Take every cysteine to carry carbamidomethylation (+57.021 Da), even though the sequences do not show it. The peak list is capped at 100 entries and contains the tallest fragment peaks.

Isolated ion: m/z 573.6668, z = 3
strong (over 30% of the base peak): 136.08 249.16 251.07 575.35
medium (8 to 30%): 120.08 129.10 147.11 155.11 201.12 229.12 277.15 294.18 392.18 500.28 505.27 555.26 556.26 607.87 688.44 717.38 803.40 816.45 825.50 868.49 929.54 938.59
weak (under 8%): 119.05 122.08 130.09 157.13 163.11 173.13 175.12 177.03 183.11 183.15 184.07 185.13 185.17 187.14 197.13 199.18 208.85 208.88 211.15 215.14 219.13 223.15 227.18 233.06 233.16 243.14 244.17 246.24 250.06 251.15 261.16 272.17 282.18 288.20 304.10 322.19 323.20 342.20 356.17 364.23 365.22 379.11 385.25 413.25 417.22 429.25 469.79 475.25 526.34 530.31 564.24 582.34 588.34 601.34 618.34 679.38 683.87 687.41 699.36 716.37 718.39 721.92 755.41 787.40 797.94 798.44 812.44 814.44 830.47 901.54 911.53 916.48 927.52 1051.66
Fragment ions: y(1) 147.11; y(2) 294.18; y(3) 365.22; y(3)++ 183.11; y(5) 575.35; y(6) 688.44; y(7) 825.50; y(7)++ 413.25; y(8) 938.59; y(8)++ 469.79; y(9) 1051.66; y(9)++ 526.34; y(10)++ 607.87; y(12)++ 721.92; b(2) 277.15; b(3) 392.18; b(4) 505.27; y(1)-H2O 129.10; y(1)-NH3 130.09; a(2) 249.16; internal LA-CO 157.13; internal IP-CO 183.15; internal LA 185.13; internal LI-CO 199.18; internal LD-CO 201.12; internal IP 211.15; internal IH-CO 223.15; internal LI 227.18; internal LD 229.12; internal IH 251.15; internal PLA 282.18; internal LDL 342.20; internal LIH 364.23; internal PLAF 429.25; immonium F 120.08; immonium Y 136.08
ID: YLDLYLIHIPLAFK, very high, 99%
Mods: none
Molecular formula: C87H131N17O19
Mass error: -1.2 ppm
Explained intensity: 54%
Bonds covered: 11 of 13
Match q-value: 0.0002
Measured neutral mass: 1717.979 Da

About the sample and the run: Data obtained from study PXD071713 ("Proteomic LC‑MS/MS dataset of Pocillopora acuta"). The sample comes from Pocillopora acuta. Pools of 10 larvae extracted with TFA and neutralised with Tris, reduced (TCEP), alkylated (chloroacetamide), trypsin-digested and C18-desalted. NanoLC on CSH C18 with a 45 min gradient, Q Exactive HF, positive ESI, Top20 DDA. Conditions of this sample: material: whole larvae (pool of 10); time: planula larva. Enzyme: trypsin. Spectra were recorded on Q Exactive HF using HCD fragmentation.